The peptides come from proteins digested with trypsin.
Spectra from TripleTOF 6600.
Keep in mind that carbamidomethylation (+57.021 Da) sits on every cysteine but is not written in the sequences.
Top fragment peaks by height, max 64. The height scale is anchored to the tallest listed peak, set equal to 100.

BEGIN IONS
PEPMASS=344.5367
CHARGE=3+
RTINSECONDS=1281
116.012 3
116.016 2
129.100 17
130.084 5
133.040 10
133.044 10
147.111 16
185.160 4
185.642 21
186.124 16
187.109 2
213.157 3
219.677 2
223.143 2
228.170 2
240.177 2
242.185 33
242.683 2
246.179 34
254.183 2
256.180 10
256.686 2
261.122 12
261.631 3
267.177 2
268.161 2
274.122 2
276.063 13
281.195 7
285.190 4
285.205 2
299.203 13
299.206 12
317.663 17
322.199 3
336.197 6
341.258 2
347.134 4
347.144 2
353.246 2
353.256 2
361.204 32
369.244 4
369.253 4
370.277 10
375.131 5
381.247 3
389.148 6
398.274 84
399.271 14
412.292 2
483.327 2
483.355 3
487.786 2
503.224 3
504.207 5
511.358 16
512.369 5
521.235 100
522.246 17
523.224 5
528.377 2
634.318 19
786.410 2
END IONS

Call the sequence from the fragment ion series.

The precursor is at m/z 344.5367, its charge is 3+, and its neutral mass is 1030.588 Da.

Here is the y series, read from the C-terminus and starting from water plus a proton (19.018):
y1 147.111: +128.093 = K
y2 246.179: +99.068 = V
y3 361.204: +115.025 = D
y4 521.235: +160.031 = C(+57.02)
y5 634.318: +113.083 = L/I
What remains between the final y ion and the whole peptide (MH+)? 397.28 = residues not identified by this step

b-ion series, N-terminus onward, starting at 1.007 (a proton):
b2 186.124: +185.117 = tentatively G + K, order unknown
b3 299.206: +113.082 = L/I
b4 398.274: +99.068 = V
b5 511.358: +113.084 = L/I
b7 786.410: +275.052 = tentatively C(+57.02) + D, order unknown
Between the last b ion and the whole peptide (MH+ - H2O): 227.17 = tentatively K + V, order unknown

These singly charged ions give only part of the sequence: [185.117]LVLCDVK. L is written for L/I.

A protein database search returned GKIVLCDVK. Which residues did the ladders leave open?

The gap of 185.117 is GK, calculated 185.116.
Calculated mass 1030.585 Da; observed 1030.588 Da.

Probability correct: 0.99
Peak annotations:
521.235	y4
398.274	b4
246.179	y2
242.185	KI internal
361.204	y3
634.318	y5
129.100	y1-H2O
317.663	y5++
522.246	y4 iso1
511.358	b5
186.124	b2
147.111	y1
399.271	b4 iso1
276.063	CD internal
261.122	y4++
299.206	b3
370.277	a4
256.180	b5++
133.040	immonium C(cam)
281.195	b3-H2O
336.197	b6++
389.148	LCD internal
504.207	y4-NH3
130.084	y1-NH3
375.131	CDV internal
512.369	b5 iso1
185.160	IV-CO internal
483.355	a5
381.247	b4-NH3
503.224	y4-H2O
213.157	IV internal
228.170	y2-H2O
341.258	KIV internal
256.686	b5++ iso1
786.410	b7
487.786	y8++
274.122	LC internal